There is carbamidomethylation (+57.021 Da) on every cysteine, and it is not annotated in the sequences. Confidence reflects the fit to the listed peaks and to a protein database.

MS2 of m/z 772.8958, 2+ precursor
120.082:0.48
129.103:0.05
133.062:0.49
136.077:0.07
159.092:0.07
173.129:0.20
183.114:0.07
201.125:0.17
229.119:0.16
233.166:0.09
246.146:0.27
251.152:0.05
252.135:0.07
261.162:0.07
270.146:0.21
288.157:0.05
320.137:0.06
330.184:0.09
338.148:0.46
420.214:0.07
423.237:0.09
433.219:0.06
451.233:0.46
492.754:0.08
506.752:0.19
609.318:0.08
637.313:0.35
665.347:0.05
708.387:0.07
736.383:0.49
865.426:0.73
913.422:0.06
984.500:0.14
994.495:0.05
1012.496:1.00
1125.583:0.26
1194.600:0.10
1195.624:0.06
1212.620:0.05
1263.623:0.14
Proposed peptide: AEHIWVEFLSSLN
Confidence: confident, 99%
Mass error: +6.4 ppm | Intensity explained: 91% | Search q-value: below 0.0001 | Neutral mass: 1543.777 Da
Peaks accounted for: 120.082 (F immonium), 133.062 (y1), 159.092 (W immonium), 173.129 (int(LS-CO)), 183.114 (int(LS-H2O)), 201.125 (int(LS)), 229.119 (y2-NH3), 233.166 (int(FL-CO)), 246.146 (y2), 251.152 (int(HI)), 261.162 (int(FL)), 270.146 (int(LSS-H2O)), 288.157 (int(LSS)), 320.137 (b3-H2O), 338.148 (b3), 420.214 (y4), 423.237 (a4), 433.219 (b7^2+), 451.233 (b4), 506.752 (b8^2+), 609.318 (a5), 637.313 (b5), 708.387 (a6), 736.383 (b6), 865.426 (b7), 984.500 (a8), 994.495 (b8-H2O), 1012.496 (b8), 1125.583 (b9), 1194.600 (b10-H2O), 1212.620 (b10)

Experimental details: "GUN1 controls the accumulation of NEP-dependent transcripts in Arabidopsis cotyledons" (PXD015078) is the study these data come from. The sample derives from Arabidopsis thaliana. Conditions of this sample: strain: Col-0; genotype: wild type; material: seedlings (cotyledons); treatment: lincomycin; time: 6 days after sowing; extract: soluble protein fraction. Protease used: trypsin. The mass spectrometer was Q Exactive.